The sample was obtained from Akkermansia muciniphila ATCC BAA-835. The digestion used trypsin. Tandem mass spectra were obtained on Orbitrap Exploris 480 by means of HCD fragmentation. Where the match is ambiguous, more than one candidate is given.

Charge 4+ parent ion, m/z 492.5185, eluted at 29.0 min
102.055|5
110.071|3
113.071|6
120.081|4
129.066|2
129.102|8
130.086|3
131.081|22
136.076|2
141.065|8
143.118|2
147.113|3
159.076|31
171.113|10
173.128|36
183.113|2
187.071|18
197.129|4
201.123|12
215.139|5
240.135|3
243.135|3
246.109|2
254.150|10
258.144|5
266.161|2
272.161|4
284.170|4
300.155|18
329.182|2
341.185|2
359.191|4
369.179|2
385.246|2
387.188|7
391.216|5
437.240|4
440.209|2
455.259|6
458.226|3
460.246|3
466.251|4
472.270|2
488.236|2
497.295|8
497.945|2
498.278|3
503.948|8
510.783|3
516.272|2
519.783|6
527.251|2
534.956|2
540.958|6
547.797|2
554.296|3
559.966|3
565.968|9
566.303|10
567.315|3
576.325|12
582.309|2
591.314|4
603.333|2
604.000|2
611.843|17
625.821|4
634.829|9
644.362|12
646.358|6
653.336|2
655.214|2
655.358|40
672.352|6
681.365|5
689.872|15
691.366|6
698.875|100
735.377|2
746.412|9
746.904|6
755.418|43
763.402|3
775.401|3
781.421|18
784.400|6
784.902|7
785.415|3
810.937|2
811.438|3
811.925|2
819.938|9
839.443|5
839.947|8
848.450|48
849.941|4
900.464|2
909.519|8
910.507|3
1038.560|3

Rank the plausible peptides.
* ASLGEISSALEKHFGRHK, confident

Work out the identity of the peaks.
immonium E = 102.055, immonium H = 110.071, immonium F = 120.081, y1-H2O = 129.102, y1-NH3 = 130.086, a2 = 131.081, b2-H2O = 141.065, internal-LG-CO = 143.118, y1 = 147.113, b2 = 159.076, internal-LG = 171.113, internal-SL-CO = 173.128, internal-SL-H2O = 183.113, internal-GE = 187.071, internal-SL = 201.123, internal-EI-CO = 215.139, internal-EK-H2O = 240.135, internal-EI = 243.135, internal-SSA = 246.109, b3-H2O = 254.150, internal-EK = 258.144, y2-H2O = 266.161, b3 = 272.161, y2 = 284.170, internal-LGE = 300.155, b4 = 329.182, internal-ISSA = 359.191, internal-SLGE = 387.188, y6^2 = 391.216, y11^3 = 437.240, b5-H2O = 440.209, y7^2 = 455.259, b5 = 458.226, y12^3 = 466.251, y4 = 497.295, y13^3 = 503.948, y8-H2O^2 = 510.783, y8^2 = 519.783, y15^3 = 565.968, y15^3 iso1 = 566.303, y9-H2O^2 = 567.315, y9^2 = 576.325, y10-NH3^2 = 603.333, y10^2 = 611.843, y5 = 644.362, y11-H2O^2 = 646.358, y11^2 = 655.358, y12-H2O^2 = 689.872, y12^2 = 698.875, y13-H2O^2 = 746.412, y13-NH3^2 = 746.904, y13^2 = 755.418, y6 = 781.421, y14-H2O^2 = 810.937, y14-H2O^2 iso1 = 811.438, y14^2 = 819.938, y15-H2O^2 = 839.443, y15-H2O^2 iso1 = 839.947, y15^2 = 848.450, y7 = 909.519, y8 = 1038.560

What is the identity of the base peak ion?
The peak at m/z 698.875 comes from y12^2, that is, the last 12 residues (SSALEKHFGRHK), charge 2+.

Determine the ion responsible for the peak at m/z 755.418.
Peak m/z 755.418 -> y13^2: the last 13 residues (ISSALEKHFGRHK), charge 2+.